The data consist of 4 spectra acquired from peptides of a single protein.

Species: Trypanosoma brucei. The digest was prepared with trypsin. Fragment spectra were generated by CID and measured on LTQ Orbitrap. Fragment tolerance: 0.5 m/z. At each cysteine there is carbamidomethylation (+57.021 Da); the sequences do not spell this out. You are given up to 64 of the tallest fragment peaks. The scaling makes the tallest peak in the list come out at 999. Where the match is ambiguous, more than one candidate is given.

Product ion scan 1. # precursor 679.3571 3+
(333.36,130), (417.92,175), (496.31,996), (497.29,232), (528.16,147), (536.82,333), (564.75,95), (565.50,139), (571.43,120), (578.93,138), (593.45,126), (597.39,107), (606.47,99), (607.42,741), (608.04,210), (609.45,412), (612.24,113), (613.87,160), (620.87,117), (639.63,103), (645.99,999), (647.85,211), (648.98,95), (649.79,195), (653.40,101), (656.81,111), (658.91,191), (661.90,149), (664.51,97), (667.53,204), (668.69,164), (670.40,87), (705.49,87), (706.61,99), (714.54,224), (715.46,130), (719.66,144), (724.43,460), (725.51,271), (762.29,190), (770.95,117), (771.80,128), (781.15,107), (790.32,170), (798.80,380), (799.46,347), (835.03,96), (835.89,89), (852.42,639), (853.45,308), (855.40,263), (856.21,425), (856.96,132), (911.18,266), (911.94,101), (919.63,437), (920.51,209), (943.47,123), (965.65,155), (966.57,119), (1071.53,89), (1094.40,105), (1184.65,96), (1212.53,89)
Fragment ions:
333.36 y3
496.31 y4
497.29 y4 iso1
609.45 y5
612.24 y10(2+)
645.99 y16(3+)
656.81 b11(2+)
714.54 b12(2+)
724.43 y6
725.51 y6 iso1
770.95 b13(2+)
798.80 y13(2+)
852.42 y7
853.45 y7 iso1
855.40 y14(2+)
919.63 y15(2+)
965.65 y8
966.57 y8 iso1
1071.53 b9
1094.40 y9
1184.65 b10
Proposed peptides:
1. TPQLCTLKELQDIYSAR - 99%

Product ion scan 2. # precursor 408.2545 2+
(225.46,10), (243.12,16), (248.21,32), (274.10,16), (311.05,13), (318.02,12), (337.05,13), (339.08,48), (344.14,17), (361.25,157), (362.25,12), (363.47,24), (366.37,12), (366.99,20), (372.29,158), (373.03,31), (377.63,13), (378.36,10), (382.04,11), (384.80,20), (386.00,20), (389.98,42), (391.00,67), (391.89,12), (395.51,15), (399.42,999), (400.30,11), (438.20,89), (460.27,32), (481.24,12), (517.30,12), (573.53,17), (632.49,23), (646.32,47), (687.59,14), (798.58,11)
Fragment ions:
248.21 y2
339.08 b3-NH3
361.25 y3
362.25 y3 iso1
399.42 precursor-H2O(2+)
438.20 b4-NH3
460.27 y4
Proposed peptides:
1. QNLVLTK - 99%

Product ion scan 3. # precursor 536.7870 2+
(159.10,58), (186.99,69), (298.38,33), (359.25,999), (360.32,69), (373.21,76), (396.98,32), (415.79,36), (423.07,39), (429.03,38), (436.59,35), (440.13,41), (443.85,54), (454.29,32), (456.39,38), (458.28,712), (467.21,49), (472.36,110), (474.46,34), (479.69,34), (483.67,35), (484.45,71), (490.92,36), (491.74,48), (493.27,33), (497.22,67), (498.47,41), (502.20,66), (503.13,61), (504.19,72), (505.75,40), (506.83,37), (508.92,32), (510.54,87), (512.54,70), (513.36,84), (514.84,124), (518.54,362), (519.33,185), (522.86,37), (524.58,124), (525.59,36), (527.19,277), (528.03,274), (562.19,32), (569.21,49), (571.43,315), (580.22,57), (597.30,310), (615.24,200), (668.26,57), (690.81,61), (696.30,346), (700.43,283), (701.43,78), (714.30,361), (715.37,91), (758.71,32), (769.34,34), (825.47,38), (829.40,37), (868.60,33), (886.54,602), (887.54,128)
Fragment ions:
159.10 a2
359.25 y3
360.32 y3 iso1
373.21 b4
458.28 y4
493.27 y9(2+)
502.20 b5
571.43 y5
597.30 b6-H2O
615.24 b6
696.30 b7-H2O
700.43 y6
701.43 y6 iso1
714.30 b7
715.37 b7 iso1
829.40 y7
886.54 y8
887.54 y8 iso1
Proposed peptides:
1. SVGEEIVPSR - 99%

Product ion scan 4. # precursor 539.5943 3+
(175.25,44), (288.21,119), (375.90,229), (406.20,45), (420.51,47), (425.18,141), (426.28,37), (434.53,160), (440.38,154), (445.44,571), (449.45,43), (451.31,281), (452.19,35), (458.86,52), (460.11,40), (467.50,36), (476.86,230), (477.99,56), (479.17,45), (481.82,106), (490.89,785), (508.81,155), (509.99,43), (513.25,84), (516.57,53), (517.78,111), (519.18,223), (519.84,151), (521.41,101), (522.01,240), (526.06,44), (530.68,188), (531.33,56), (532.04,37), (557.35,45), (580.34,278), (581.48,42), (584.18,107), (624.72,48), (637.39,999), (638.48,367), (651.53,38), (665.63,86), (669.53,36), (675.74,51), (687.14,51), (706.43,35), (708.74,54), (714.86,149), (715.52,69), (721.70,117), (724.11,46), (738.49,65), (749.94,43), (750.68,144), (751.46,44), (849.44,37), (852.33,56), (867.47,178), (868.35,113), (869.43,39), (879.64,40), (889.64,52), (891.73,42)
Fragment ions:
175.25 y1
288.21 y2
375.90 y6(2+)
425.18 b7-H2O(2+)
434.53 b7(2+)
440.38 y7(2+)
451.31 y3
452.19 y3 iso1
481.82 b8-H2O(2+)
490.89 b8(2+)
519.18 b9(2+)
522.01 y8(2+)
557.35 b5-H2O
580.34 y4
581.48 y4 iso1
584.18 b10(2+)
637.39 y5
638.48 y5 iso1
665.63 b11(2+)
714.86 y11(2+)
721.70 b12(2+)
738.49 b6
867.47 b7
868.35 b7 iso1
879.64 y7
Proposed peptides:
1. GMKEEYELGEYLR - 99%

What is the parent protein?
Acid phosphatase, putative (Tb10.6k15.3720, Q38AR1).

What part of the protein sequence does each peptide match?
QNLVLTK (47-53), GMKEEYELGEYLR (94-106), SVGEEIVPSR (361-370), TPQLCTLKELQDIYSAR (394-410).

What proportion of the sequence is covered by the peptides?
Of the 435 residues in the protein, the peptides cover 47, or 11%.